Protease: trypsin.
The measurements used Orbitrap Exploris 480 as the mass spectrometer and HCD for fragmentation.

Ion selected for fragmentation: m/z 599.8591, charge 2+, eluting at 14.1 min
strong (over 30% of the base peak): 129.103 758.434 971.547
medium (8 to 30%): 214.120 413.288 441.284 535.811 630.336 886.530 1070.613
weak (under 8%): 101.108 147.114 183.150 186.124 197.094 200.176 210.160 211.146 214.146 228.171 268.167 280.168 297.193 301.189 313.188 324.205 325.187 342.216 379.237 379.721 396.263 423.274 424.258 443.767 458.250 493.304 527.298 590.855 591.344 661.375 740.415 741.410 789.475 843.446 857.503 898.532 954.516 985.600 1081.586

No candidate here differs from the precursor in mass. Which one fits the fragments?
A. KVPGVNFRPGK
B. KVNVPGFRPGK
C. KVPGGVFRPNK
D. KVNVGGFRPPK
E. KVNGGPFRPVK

B. Matched fragment ions of the b and y series: 7 for A, 13 for B, 6 for C, 10 for D and 7 for E.

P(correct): 99%
Annotation:
- 101.11: a1+
- 129.10: y1-H2O+
- 147.11: y1+
- 186.12: y2-H2O+
- 200.18: a2+
- 210.16: b2-H2O+
- 211.15: b2-NH3+
- 214.12: int VN
- 228.17: b2+
- 301.19: y3+
- 313.19: int VNV
- 324.21: b3-H2O+
- 325.19: b3-NH3+
- 342.22: b3+
- 379.72: y7++
- 413.29: a4+
- 423.27: b4-H2O+
- 424.26: b4-NH3+
- 441.28: b4+
- 458.25: int PGFR
- 527.30: y10-NH3++
- 535.81: y10++
- 590.86: parent-H2O++
- 591.34: parent-NH3++
- 661.38: y6+
- 741.41: y7-NH3+
- 758.43: y7+
- 857.50: y8+
- 898.53: b8+
- 954.52: y9-NH3+
- 971.55: y9+
- 1070.61: y10+